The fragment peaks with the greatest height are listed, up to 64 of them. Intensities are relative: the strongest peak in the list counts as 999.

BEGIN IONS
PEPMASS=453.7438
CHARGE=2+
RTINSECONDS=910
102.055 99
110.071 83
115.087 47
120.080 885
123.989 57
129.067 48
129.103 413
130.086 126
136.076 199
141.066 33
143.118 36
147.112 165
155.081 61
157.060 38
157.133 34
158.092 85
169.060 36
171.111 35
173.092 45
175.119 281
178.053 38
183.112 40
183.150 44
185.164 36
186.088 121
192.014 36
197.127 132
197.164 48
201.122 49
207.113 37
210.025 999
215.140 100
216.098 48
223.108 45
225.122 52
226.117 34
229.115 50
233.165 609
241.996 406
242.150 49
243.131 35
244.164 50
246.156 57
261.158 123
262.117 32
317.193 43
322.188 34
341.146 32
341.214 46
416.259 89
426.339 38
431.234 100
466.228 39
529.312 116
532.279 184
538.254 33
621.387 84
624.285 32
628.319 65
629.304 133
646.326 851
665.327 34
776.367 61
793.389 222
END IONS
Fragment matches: F immonium at 120.080, y6 at 646.326, a2 at 233.165, y1 at 175.119, y7 at 793.389, y5 at 532.279, y6-NH3 at 629.304, b2 at 261.158, int. NA at 186.088, y4 at 431.234, y1-NH3 at 158.092, y6-H2O at 628.319, y7-NH3 at 776.367, y2 at 246.156, int. NT at 216.098, y3 at 317.193, int. FN at 262.117
Proposed peptides:
1. LFNTNAAR (prob. 0.99)
Modified residues: none
Chemical formula: C39H63N13O12
Theoretical neutral mass: 905.4719 Da
Mass error: +1.2 ppm
Explained intensity: 47%
Cleavages seen: 7 of 7
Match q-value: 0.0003
Order not fixed by the main ion series: none

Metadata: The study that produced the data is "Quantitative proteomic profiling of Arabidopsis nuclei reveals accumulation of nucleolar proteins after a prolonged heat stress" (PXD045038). The sample is from Arabidopsis thaliana. Sample details: strain: Col-0; material: seedling nuclei; time: 15-day-old seedlings; medium: MS medium with 1% sucrose; extract: nuclear protein extract. Peptides were generated by digestion with trypsin. The spectra were recorded on Q Exactive Plus.